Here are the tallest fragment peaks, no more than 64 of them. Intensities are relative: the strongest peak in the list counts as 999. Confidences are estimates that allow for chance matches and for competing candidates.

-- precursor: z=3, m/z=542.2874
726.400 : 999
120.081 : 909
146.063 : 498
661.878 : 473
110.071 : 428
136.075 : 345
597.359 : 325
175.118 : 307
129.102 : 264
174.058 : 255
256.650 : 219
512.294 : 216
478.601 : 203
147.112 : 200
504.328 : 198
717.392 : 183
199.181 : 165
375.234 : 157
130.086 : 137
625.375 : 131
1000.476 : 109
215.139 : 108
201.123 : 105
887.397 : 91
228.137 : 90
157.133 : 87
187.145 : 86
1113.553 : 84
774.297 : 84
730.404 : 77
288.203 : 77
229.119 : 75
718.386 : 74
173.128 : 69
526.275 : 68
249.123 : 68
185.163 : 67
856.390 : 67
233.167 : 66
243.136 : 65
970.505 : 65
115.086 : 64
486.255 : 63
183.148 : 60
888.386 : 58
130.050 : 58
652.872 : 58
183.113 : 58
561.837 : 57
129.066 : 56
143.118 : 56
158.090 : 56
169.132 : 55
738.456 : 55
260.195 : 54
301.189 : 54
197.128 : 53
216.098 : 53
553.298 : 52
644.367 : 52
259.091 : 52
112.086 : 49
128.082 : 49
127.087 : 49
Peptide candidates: {"(+42.01)-MEEADRILIHSLR": "99%"}
Molecular formula: C69H117N21O22S
Share of listed intensity explained: 56%
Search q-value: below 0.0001
Order not fixed by the main ion series: none
Peak annotations: imm. H = 110.071; imm. R-NH3 = 112.086; a1 = 146.063; y1-NH3 = 158.090; internal SL-CO = 173.128; b1 = 174.058; y1 = 175.118; internal SL-H2O = 183.113; internal SL = 201.123; y4++ = 256.650; internal EE = 259.091; y2 = 288.203; y3 = 375.234; y8++ = 504.328; y4 = 512.294; y9++ = 561.837; y10++ = 597.359; y5 = 625.375; y11-H2O++ = 652.872; y11++ = 661.878; y12-H2O++ = 717.392; y12++ = 726.400; y6 = 738.456; b6 = 774.297; b7 = 887.397; b8 = 1000.476; b9 = 1113.553

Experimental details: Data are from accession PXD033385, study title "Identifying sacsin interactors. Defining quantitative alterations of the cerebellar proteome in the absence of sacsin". Species listed for the study: Homo sapiens and Mus musculus. Mouse cerebellum lysed in 8 M urea, in-solution trypsin digestion, label-free nLC-ESI-MS/MS on Orbitrap Exploris 480; sacsin immunoprecipitation eluates from differentiated SH-SY5Y cells analysed on Q Exactive HF. Sample conditions: strain: C57BL/6; material: cerebellum; genotype: Sacs knockout; extract: whole tissue lysate (8 M urea); method: Orbitrap Exploris 480. Proteins were cut into peptides with trypsin. Fragmentation was done with HCD.